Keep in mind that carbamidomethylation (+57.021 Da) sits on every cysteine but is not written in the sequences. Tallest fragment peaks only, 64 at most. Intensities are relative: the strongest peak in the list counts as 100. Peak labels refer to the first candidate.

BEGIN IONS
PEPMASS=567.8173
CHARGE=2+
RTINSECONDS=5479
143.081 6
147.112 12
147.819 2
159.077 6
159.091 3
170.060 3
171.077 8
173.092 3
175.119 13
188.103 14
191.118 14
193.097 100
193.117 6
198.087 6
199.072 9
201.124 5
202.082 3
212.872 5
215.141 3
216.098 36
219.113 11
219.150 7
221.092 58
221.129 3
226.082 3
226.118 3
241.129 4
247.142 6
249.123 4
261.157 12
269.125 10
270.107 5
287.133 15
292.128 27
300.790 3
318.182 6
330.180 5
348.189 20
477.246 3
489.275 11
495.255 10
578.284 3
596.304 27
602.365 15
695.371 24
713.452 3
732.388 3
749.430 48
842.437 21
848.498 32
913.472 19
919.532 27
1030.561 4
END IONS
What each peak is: 175.12 = y1 | 489.28 = y4 | 602.37 = y5 | 749.43 = y6 | 848.50 = y7 | 919.53 = y8 | 216.10 = b2 | 287.13 = b3 | 198.09 = b2-H2O | 199.07 = b2-NH3 | 269.13 = b3-H2O | 270.11 = b3-NH3 | 188.10 = a2 | 318.18 = internal AVF
Candidate: NTAVFINISR
Assignment confidence: 99%
Competing matches: none found
Modified residues: none
Explained intensity: 35%
Bonds covered: 6 of 9
Protein match: Glyoxylate reductase/hydroxypyruvate reductase (Grhpr, A0A8J8XIM5)
Protein positions: 280-289
Observed mass: 1133.620 Da
Residues the ladder does not order: N1-T2, N7-S9

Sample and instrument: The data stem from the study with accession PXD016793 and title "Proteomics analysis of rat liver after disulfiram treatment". Species sampled: Rattus norvegicus. Experimental condition: strain: Sprague-Dawley; material: liver; treatment: none (standard diet alone); dose: 0 mg/kg body weight; medium: standard diet; time: 12 weeks. Protein digestion was performed with trypsin. Precursors were fragmented using HCD; instrument: Q Exactive.